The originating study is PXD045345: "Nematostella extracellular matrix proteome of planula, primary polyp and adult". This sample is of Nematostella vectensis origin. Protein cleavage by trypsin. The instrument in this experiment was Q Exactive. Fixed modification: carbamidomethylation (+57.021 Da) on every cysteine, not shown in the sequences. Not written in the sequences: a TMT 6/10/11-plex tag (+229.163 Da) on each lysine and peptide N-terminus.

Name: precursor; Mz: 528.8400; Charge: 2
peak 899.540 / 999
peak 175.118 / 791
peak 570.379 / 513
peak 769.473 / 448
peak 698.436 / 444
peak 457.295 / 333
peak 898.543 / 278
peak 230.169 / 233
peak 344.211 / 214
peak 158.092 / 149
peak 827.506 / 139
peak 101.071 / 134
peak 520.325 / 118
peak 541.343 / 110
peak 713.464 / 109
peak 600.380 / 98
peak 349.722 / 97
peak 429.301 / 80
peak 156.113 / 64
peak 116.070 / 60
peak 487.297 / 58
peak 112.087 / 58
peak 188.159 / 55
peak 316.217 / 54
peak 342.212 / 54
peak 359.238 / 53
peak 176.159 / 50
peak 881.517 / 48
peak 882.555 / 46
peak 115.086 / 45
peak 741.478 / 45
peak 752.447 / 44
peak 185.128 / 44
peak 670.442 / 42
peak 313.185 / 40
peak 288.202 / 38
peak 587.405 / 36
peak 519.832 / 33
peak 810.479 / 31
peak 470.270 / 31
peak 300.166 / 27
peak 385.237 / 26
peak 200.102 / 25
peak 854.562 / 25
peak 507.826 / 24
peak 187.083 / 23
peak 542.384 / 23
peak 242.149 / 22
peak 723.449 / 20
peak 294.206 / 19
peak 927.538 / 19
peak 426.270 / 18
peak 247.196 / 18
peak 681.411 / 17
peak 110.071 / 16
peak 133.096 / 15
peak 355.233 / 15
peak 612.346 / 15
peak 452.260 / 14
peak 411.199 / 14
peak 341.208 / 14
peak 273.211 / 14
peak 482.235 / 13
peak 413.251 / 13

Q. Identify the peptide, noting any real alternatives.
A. NLLQAIR, 95%

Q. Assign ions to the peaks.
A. 101.071 [immonium Q] | 112.087 [immonium R-NH3] | 158.092 [y1-NH3] | 175.118 [y1] | 185.128 [int AI] | 200.102 [int QA] | 230.169 [whole tag] | 242.149 [int LQ] | 288.202 [y2] | 313.185 [int LQA] | 316.217 [a1] | 342.212 [y3-NH3] | 344.211 [b1] | 355.233 [int LLQ] | 359.238 [y3] | 426.270 [int LLQA] | 429.301 [a2] | 457.295 [b2] | 470.270 [y4-NH3] | 487.297 [y4] | 519.832 [parent-H2O^2] | 520.325 [parent-NH3^2] | 542.384 [a3] | 570.379 [b3] | 600.380 [y5] | 670.442 [a4] | 681.411 [b4-NH3] | 698.436 [b4] | 713.464 [y6] | 741.478 [a5] | 752.447 [b5-NH3] | 769.473 [b5] | 854.562 [a6] | 882.555 [b6]

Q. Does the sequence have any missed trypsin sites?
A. None present.